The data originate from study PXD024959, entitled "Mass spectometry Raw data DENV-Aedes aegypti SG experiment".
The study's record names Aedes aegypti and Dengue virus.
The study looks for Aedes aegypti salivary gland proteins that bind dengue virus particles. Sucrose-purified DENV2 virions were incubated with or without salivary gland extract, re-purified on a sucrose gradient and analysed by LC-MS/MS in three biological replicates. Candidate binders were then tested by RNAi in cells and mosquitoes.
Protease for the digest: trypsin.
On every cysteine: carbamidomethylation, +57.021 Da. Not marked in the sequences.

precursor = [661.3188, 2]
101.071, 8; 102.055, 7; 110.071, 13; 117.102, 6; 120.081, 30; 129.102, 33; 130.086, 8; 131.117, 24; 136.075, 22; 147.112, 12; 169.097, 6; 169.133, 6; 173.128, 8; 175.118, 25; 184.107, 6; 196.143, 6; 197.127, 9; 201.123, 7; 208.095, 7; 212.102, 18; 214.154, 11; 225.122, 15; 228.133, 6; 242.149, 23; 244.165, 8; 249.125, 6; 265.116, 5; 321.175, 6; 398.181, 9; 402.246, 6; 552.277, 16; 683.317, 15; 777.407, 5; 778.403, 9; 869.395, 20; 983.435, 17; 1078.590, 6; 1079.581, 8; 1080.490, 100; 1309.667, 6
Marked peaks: 101.071 [imm Q], 102.055 [imm E], 120.081 [imm F], 175.118 [y1], 184.107 [internal-PN-CO], 212.102 [internal-PN], 214.154 [a2], 225.122 [b2-NH3], 242.149 [b2], 249.125 [internal-FT], 398.181 [internal-PNW], 552.277 [y4], 683.317 [y5], 869.395 [y6], 983.435 [y7], 1080.490 [y8]
Peptide matches:
1. IQPNWMFTER, probability 99%
Chemical formula: C60H88N16O16S | Matched intensity: 58% | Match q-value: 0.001 | Neutral mass: 1320.623 Da